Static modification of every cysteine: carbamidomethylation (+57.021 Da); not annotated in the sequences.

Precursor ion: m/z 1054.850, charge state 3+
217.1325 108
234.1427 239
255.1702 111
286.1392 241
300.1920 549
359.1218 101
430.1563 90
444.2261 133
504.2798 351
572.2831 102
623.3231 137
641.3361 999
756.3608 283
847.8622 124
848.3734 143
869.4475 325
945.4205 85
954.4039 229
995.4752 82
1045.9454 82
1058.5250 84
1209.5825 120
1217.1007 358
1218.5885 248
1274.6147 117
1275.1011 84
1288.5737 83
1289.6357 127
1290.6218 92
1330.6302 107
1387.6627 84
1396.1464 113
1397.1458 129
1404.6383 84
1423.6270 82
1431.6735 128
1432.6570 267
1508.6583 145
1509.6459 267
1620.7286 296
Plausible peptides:
1) SLVADENPFAQGALKSEDCFILDHGKDGK picked at isotope +1, 0.90
Mods: only the fixed ones; Calculated mass: 3160.5135 Da; Share of listed intensity explained: 61%; Cleavages seen: 11 of 28; Protein: Gelsolin (GSN, P06396); Protein positions: 313-341; Protein's organism: Homo sapiens; Neutral mass: 3161.528 Da (M+1 peak); Order taken from the database: S1-V3, D5-N7, P8-Q11, G12-K15, S16-E17, C19-I21, G25-K29
Annotation:
217.1325 108 ?
234.1427 239 ?
255.1702 111 ?
286.1392 241 int VAD
300.1920 549 b3
359.1218 101 int DEN
430.1563 90 int ADEN
444.2261 133 int PFAQ
504.2798 351 y5
572.2831 102 int PFAQGA
623.3231 137 y6-H2O
641.3361 999 y6
756.3608 283 y7
847.8622 124 ?
848.3734 143 ?
869.4475 325 y8
945.4205 85 ?
954.4039 229 ?
995.4752 82 y18²⁺
1045.9454 82 ?
1058.5250 84 ?
1209.5825 120 ?
1217.1007 358 y22²⁺
1218.5885 248 ?
1274.6147 117 ?
1275.1011 84 ?
1288.5737 83 ?
1289.6357 127 y11
1290.6218 92 ?
1330.6302 107 ?
1387.6627 84 y25-NH3²⁺
1396.1464 113 y25²⁺
1397.1458 129 ?
1404.6383 84 y12
1423.6270 82 ?
1431.6735 128 y26²⁺
1432.6570 267 ?
1508.6583 145 ?
1509.6459 267 ?
1620.7286 296 y14

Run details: The sample is from Homo sapiens. Experimental condition: material: lung tissue; clinical group: adjacent non-tumor lung; method: label-free LC-MS/MS, Q Exactive, basic reversed-phase fractionation; fraction: bRPLC fraction 08. Fragmented using HCD.